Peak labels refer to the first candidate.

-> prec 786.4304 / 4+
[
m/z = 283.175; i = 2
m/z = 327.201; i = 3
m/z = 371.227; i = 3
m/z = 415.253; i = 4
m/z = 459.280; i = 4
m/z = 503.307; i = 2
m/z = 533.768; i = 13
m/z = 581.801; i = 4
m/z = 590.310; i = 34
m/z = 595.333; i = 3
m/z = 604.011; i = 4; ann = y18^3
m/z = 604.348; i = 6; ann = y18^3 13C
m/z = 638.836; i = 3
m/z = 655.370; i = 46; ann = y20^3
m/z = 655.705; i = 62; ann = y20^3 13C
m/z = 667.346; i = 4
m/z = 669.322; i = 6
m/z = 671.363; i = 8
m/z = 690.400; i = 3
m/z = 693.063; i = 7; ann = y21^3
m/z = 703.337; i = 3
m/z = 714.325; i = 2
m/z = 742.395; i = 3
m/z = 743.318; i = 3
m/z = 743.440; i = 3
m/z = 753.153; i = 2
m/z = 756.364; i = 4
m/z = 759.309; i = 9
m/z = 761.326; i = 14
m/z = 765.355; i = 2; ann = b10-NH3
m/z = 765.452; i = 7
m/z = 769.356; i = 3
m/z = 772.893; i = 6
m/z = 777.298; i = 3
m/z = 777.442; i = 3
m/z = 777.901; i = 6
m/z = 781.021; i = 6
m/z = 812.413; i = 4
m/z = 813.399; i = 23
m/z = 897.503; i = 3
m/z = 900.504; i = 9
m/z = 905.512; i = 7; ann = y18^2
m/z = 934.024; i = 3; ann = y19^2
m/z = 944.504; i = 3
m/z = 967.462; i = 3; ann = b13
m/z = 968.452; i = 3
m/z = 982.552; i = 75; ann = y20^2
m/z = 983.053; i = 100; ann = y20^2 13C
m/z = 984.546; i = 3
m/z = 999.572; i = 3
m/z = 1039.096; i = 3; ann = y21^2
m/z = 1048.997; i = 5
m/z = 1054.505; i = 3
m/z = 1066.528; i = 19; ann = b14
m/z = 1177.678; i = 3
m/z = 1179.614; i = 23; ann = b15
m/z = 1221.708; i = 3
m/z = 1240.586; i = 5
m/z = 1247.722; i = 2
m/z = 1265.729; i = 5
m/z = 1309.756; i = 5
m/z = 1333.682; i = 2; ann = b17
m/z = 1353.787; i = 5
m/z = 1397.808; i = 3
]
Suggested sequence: SNGGLGGPAAGAGVLPGPPSGPITGAALGELVRKF [60%]
Observed mass: 3141.692 Da

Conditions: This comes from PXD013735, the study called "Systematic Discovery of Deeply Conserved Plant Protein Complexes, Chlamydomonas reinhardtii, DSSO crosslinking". Material from Chlamydomonas reinhardtii was analysed. Conditions of this sample: run type: fraction series; strain: UTEX 90; material: whole-cell native extract; treatment: DSSO crosslinking (0.5 mM, 1 hour); extract: size exclusion chromatography fraction of native extract; fraction: SEC fraction 15. The enzyme used for digestion was chymotrypsin. MS2 spectra: CID, acquired on Orbitrap Fusion Lumos.